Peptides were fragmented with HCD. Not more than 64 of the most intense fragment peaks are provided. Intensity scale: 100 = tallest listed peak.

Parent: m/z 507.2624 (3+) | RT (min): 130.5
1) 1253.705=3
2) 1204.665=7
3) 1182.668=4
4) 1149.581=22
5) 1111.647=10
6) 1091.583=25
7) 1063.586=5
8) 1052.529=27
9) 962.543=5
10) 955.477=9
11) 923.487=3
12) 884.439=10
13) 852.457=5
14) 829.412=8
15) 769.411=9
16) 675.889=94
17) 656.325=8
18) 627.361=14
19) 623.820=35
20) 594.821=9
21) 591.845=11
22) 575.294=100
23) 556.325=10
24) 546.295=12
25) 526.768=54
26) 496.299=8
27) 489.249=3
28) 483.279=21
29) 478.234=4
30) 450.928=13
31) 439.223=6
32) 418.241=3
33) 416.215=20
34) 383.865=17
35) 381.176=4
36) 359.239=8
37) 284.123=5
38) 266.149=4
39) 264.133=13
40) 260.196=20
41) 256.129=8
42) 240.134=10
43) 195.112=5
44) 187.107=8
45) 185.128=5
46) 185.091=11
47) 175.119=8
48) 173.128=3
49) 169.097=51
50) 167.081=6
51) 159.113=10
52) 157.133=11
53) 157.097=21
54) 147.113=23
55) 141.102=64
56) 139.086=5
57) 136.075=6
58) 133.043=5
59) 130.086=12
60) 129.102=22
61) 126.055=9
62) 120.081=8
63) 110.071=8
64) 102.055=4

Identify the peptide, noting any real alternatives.
VSSPPPADLC[+57.0215]HALR
Assignment confidence: 99%

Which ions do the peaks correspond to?
y1 = 175.119, y3 = 359.239, y4 = 496.299, y5 = 656.325, y6 = 769.411, y7 = 884.439, y8 = 955.477, y9 = 1052.529, y9 2+ = 526.768, y10 = 1149.581, y10 2+ = 575.294, y11 2+ = 623.820, y11 3+ = 416.215, b2 = 187.107, b2-H2O = 169.097, b3-H2O = 256.129, a2 = 159.113, internal PPA = 266.149, internal PAD = 284.123, internal PPAD = 381.176, immonium H = 110.071, immonium C(cam) = 133.043